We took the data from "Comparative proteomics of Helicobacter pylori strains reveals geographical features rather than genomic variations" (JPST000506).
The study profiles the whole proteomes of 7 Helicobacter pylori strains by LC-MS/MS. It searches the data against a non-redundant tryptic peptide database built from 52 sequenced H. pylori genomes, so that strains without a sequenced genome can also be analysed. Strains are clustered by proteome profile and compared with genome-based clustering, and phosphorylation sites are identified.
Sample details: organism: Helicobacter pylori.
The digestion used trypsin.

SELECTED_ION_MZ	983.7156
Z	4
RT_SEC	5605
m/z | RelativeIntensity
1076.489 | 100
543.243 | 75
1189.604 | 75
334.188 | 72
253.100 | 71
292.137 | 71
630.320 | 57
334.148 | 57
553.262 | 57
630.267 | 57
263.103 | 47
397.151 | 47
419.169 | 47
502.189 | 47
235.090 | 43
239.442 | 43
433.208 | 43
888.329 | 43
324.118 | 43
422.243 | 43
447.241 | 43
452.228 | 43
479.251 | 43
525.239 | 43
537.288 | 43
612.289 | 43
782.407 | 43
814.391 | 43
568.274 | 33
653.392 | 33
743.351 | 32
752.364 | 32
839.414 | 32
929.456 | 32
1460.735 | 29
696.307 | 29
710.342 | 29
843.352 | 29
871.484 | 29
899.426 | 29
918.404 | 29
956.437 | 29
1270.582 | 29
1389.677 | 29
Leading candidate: YGLIAYC[+57.0215]SSFDQIGPITQNVEDASILFDAISGHDSK
Chance of being right: 0.30
Could also be: YGLIAYC[+57.0215]SSFDQIGPITQNVEDASLLFDAISGHDSK (prob. 0.30)
The I/L forms fit the peaks equally well.
Neutral mass: 3930.833 Da
Interpreted peaks for the leading candidate: 1076.49 is y10, 543.24 is y5, 630.27 is y6, 525.24 is y5-H2O, 814.39 is y8, 743.35 is y7, 1460.74 is y14, 1389.68 is y13